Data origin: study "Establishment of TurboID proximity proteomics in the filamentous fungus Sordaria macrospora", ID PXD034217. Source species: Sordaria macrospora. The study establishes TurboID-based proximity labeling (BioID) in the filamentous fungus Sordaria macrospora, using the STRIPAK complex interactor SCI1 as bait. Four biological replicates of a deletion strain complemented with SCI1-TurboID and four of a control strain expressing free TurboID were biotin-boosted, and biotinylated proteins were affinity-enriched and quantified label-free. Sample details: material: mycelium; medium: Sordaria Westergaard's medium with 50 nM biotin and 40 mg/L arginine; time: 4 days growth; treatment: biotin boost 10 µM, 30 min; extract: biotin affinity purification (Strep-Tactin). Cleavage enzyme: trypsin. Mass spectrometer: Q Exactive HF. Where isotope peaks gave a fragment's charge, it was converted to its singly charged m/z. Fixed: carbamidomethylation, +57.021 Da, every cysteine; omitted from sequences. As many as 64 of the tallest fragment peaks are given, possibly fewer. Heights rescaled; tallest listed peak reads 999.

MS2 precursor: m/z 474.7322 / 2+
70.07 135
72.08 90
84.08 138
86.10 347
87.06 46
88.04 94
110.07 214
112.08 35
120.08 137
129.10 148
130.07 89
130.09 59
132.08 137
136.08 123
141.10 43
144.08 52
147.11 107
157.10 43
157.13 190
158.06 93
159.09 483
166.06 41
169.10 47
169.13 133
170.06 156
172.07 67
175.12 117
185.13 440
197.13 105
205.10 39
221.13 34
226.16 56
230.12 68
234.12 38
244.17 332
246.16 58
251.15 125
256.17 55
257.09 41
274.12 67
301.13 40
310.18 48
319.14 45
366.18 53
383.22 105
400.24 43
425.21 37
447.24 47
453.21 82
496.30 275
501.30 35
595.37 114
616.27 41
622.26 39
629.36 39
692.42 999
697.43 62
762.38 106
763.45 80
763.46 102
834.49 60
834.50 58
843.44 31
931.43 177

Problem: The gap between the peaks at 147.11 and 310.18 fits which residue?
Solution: The interval measures 163.07 and matches tyrosine (Y), residue mass 163.06.

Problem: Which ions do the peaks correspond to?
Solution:
147.11 y1 +K
310.18 y2 +Y
447.24 y3 +H
762.38 y6 +SDL
274.12 b2 +WS
129.10 y1-H2O
130.09 y1-NH3
366.18 int DLH
453.21 int SDLH
84.08 K-NH3 immonium
86.10 L/I immonium
88.04 D immonium
110.07 H immonium
136.08 Y immonium
159.09 W immonium

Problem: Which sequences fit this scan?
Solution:
  WSDLHYK | 98%

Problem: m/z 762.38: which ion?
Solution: m/z 762.38 is due to y6, that is, the last 6 residues (SDLHYK), charge 1+.

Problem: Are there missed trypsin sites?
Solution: No, none.